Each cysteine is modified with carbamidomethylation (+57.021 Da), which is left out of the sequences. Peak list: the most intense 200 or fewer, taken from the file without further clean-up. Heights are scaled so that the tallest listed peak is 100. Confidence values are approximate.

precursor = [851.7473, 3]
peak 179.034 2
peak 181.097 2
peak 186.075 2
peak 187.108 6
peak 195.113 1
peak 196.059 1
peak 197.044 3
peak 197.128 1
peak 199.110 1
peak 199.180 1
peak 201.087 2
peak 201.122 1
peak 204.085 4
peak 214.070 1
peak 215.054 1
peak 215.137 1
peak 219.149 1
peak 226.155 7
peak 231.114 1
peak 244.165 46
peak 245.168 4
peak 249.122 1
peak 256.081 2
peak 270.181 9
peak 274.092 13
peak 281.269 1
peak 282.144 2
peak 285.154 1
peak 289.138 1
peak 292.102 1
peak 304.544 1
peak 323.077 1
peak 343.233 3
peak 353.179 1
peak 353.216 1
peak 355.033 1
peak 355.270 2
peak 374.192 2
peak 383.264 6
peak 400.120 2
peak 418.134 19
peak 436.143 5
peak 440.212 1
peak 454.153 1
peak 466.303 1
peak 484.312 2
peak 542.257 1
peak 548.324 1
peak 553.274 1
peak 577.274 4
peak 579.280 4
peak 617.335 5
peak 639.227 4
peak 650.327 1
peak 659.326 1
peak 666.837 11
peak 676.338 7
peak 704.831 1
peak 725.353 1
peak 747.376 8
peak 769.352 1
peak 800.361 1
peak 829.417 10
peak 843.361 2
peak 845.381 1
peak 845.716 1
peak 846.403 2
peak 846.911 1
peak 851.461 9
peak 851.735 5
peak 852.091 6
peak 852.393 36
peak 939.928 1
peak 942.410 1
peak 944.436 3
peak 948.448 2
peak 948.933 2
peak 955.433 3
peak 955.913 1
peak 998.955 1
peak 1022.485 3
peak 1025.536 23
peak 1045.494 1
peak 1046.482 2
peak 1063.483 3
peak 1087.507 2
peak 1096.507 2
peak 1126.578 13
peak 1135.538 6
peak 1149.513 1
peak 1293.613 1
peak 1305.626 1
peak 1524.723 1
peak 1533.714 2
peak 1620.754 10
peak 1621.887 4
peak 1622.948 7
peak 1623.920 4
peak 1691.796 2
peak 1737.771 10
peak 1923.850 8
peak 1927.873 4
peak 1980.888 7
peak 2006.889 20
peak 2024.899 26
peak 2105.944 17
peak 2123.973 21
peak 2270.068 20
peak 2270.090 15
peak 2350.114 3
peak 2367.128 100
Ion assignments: 187.108 is b2, 226.155 is y2-H2O, 244.165 is y2, 245.168 is y2 13C, 282.144 is int PPS, 343.233 is y3, 353.179 is int PPSA, 440.212 is int PPSAS, 577.274 is int PPSASH, 846.403 is y14++, 846.911 is y14++ 13C, 1045.494 is y8, 1046.482 is b19-H2O++, 1135.538 is y20++, 1293.613 is y10, 1620.754 is y13, 1691.796 is y14, 2270.068 is y20, 2350.114 is y21-NH3, 2367.128 is y21
Sequence: SVPPSASHVAPTETFTYEWTVPK + a sodium ion in place of a proton (+21.982 Da) (site open) - 40%
Measured neutral mass: 2552.220 Da

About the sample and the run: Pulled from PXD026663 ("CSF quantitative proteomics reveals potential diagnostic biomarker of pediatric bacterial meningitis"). Source organism: Homo sapiens. Recorded for this sample: material: cerebrospinal fluid. The peptides result from digestion with trypsin. Measured on Q Exactive. Note that fragments of known charge are reported as if singly charged.